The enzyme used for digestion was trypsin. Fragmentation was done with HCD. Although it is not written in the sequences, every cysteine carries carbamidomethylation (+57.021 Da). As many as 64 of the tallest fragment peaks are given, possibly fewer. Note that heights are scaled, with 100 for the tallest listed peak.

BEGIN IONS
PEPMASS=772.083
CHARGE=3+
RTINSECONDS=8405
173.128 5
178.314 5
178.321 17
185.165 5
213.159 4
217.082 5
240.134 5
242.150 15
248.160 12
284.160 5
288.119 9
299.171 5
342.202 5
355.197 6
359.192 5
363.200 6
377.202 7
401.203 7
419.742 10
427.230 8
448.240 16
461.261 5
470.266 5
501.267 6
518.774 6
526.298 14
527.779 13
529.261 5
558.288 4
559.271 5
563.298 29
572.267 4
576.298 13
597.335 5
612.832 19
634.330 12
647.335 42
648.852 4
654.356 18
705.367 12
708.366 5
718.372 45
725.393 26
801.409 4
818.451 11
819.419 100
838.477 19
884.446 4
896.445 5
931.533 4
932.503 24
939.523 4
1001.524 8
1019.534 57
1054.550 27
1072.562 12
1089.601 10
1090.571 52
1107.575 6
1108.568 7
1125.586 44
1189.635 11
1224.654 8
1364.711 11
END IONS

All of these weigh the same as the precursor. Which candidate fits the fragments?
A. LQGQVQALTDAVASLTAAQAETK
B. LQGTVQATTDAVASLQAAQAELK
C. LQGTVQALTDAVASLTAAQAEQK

A: LQGQVQALTDAVASLTAAQAETK.

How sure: very high, 99%
Peaks accounted for:
ion	m/z
y2	248.16
y3	377.20
y4	448.24
y5	576.30
y6	647.34
y7	718.37
y8	819.42
y9	932.50
y10	1019.53
y11	1090.57
y12	1189.64
b2	242.15
b3	299.17
b4	427.23
b5	526.30
b6	654.36
b7	725.39
b8	838.48
b9	939.52
b10	1054.55
b11	1125.59
b12	1224.65
y3-H2O	359.19
y5-H2O	558.29
y5-NH3	559.27
y8-H2O	801.41
y10-H2O	1001.52
y10-H2O++	501.27
y11-H2O	1072.56
b7-NH3	708.37
b11-H2O	1107.58
b11-NH3	1108.57
b14-H2O	1364.71
internal TD	217.08
internal TDA	288.12
internal ALTD	401.20